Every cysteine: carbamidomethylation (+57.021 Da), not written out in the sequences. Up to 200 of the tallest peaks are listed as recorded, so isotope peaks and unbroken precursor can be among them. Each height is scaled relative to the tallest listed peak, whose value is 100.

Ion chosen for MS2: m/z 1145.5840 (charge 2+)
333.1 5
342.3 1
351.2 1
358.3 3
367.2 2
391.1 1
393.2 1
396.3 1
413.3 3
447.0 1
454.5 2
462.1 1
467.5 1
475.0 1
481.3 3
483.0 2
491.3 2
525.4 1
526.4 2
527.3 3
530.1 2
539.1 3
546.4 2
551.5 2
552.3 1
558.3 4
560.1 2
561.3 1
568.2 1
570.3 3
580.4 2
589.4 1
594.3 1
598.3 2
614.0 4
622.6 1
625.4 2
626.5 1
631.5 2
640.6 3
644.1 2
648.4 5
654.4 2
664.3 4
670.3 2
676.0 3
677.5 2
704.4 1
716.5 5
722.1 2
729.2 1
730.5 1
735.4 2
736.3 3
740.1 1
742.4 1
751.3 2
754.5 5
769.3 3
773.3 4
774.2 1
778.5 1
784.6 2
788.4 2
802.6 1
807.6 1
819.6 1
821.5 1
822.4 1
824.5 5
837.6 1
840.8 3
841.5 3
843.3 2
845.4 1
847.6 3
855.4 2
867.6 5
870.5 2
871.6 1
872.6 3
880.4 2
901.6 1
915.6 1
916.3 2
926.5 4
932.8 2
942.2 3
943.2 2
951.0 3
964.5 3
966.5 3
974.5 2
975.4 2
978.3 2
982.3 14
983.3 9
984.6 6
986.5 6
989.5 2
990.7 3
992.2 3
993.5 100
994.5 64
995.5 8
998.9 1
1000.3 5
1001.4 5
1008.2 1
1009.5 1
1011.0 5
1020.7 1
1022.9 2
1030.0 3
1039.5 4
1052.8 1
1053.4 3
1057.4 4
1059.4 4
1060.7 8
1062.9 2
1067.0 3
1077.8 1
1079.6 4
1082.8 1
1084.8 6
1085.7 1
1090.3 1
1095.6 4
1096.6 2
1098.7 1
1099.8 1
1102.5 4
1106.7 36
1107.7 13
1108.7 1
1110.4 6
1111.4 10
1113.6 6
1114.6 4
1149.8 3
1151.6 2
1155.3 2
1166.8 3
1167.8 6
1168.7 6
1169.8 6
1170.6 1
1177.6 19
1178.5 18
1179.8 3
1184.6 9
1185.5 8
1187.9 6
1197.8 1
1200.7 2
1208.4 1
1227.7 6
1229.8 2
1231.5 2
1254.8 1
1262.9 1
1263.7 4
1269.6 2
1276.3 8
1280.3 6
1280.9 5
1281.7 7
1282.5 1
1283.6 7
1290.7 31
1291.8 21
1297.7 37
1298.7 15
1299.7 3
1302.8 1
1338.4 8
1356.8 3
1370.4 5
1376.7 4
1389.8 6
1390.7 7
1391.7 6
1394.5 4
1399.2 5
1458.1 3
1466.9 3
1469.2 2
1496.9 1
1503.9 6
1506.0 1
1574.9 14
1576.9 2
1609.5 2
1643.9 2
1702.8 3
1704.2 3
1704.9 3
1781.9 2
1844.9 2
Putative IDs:
1. EETDIQANVLAIPTFEAMGLK | confident, 99%
Modified residues: none; Formula: C101H164N24O34S; Calculated mass: 2289.1562 Da; Mass error: -1.2 ppm; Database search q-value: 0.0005; Source protein: Probable eukaryotic initiation factor 4A (TCDM_08391, V5ASE8); Protein positions: 11-31; Observed mass: 2289.153 Da; Order not fixed by the main ion series: E1-I5, P13-F15, E16-K21
Annotation: 570.3 b5-H2O, 648.4 y6, 716.5 b6, 769.3 b7-H2O, 993.5 y9, 994.5 y9 iso1, 1095.6 b10-H2O, 1106.7 y10, 1107.7 y10 iso1, 1113.6 b10, 1114.6 b10 iso1, 1177.6 y11, 1178.5 y11 iso1, 1184.6 b11, 1185.5 b11 iso1, 1269.6 a12, 1290.7 y12, 1291.8 y12 iso1, 1297.7 b12, 1298.7 b12 iso1, 1376.7 b13-H2O, 1389.8 y13, 1503.9 y14, 1574.9 y15, 1702.8 y16

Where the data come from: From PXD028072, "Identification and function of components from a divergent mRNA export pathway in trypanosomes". Origin (species): Trypanosoma cruzi Dm28c. The sample: strain: Dm28c; treatment: pull-down bait TceIF4AIII. Proteins were proteolysed with trypsin. Which instrument? LTQ Orbitrap XL ETD. Fragment masses are of low resolution, good to about 0.5 m/z.